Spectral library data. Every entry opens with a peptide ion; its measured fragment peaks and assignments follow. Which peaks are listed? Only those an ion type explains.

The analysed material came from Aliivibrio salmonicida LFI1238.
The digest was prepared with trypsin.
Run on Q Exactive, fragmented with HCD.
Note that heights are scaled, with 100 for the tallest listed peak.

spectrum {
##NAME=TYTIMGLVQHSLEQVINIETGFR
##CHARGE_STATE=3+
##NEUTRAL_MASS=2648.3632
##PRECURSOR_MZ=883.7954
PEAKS
{185.165, 10} int(LV-CO)
{187.144, 15} int(TI-CO)
{200.139, 8} int(VQ-CO)
{213.160, 9} int(LV)
{215.139, 15} int(TI)
{228.134, 14} int(VQ)
{237.123, 100} a2
{265.118, 45} b2
{302.151, 9} int(IMG)
{348.155, 50} b3-H2O
{366.165, 26} b3
{379.209, 9} y3
{461.239, 17} b4-H2O
{480.256, 26} y4
{609.298, 28} y5
{722.382, 19} y6
{821.931, 8} y14++
{836.425, 55} y7
{949.510, 60} y8
{1012.038, 7} b18-H2O++
{1020.545, 8} y18++
{1021.047, 12} b18++
{1048.577, 17} y9
{1086.066, 10} y19++
{1176.634, 17} y10
{1305.681, 18} y11
{1418.773, 8} y12
{1419.765, 8} y12 13C
{1505.797, 23} y13
{1642.850, 7} y14
{1643.849, 9} y14 13C
}
Reliability: 99%

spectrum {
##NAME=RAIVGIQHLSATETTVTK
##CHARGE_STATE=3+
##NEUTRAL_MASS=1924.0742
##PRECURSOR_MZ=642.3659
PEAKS
{147.113, 35} y1
{157.097, 22} int(VG)
{201.123, 13} int(LS)
{248.160, 39} y2
{373.208, 32} int(LSAT)
{438.265, 63} b8++
{494.806, 21} b9++
{497.318, 22} b5
{529.317, 12} b10-H2O++
{538.323, 14} b10++
{564.836, 11} b11-H2O++
{582.409, 16} a6
{610.403, 30} b6
{636.363, 14} parent-H2O+++
{688.885, 15} b13++
{710.466, 18} a7
{738.462, 100} b7
{781.426, 14} b15-NH3++
{875.522, 13} b8
{937.484, 52} y9
{1050.568, 13} y10
}
Reliability: 99%

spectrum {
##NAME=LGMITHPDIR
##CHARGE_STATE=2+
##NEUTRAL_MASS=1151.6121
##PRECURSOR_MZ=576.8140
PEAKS
{86.097, 55} L/I immonium
{104.053, 49} M immonium
{110.071, 33} H immonium
{143.118, 4} a2
{171.113, 9} b2
{175.119, 17} y1
{197.128, 4} int(IT-H2O)
{215.139, 8} int(IT)
{239.114, 8} int(TH)
{288.203, 100} y2
{302.153, 18} b3
{319.174, 7} y5++
{350.146, 4} int(HPD)
{369.698, 4} y6++
{500.282, 25} y4
{520.271, 5} y9++
{637.341, 13} y5
{738.388, 22} y6
{851.470, 5} y7
{865.423, 4} b8
}
Reliability: 99%

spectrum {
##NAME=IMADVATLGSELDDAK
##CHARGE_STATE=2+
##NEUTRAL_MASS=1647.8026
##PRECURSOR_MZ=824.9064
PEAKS
{129.102, 35} y1-H2O
{147.113, 19} y1
{171.113, 11} int(VA)
{200.139, 11} y2-H2O
{201.123, 33} y2-NH3
{217.137, 100} a2
{218.150, 25} y2
{245.132, 60} b2
{272.160, 28} int(VAT)
{286.140, 30} int(ADV)
{316.169, 14} b3
{318.112, 43} int(MAD)
{333.177, 18} y3
{357.177, 11} int(ADVA)
{417.180, 18} int(MADV)
{431.196, 26} b4
{448.204, 18} y4
{561.288, 18} y5
{777.362, 15} y7
{834.383, 69} y8
{947.467, 26} y9
{1048.516, 38} y10
{1119.553, 46} y11
{1404.687, 14} y14
}
Reliability: 99%

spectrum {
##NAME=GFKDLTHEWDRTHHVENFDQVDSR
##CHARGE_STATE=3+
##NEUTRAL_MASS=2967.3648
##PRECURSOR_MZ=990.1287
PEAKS
{245.124, 4} y2-NH3
{262.151, 100} y2
{430.209, 4} b4-H2O
{448.219, 13} b4
{561.304, 6} b5
{604.305, 25} y5
{662.352, 4} b6
{673.310, 6} y11++
{719.332, 3} y6
{799.407, 5} b7
{812.386, 3} b13++
{870.414, 11} y14++
{870.915, 14} y14++ 13C
{880.914, 6} b14++
{881.416, 7} b14++ 13C
{922.097, 4} y22+++
{928.446, 6} b8
{930.449, 5} b15++
{980.453, 8} y8
{984.125, 6} parent-H2O+++
{984.458, 12} parent-NH3+++
{1020.968, 8} y16++
{1085.486, 8} y17++
{1109.486, 11} y9
{1154.019, 11} y18++
{1183.040, 5} b19++
{1183.543, 10} b19++ 13C
{1204.541, 10} y19++
{1208.554, 11} y10
{1229.560, 5} b10
{1261.084, 6} y20++
{1318.598, 6} y21++
{1345.611, 10} y11
{1354.118, 14} b22++
{1623.758, 5} b13
}
Reliability: 99%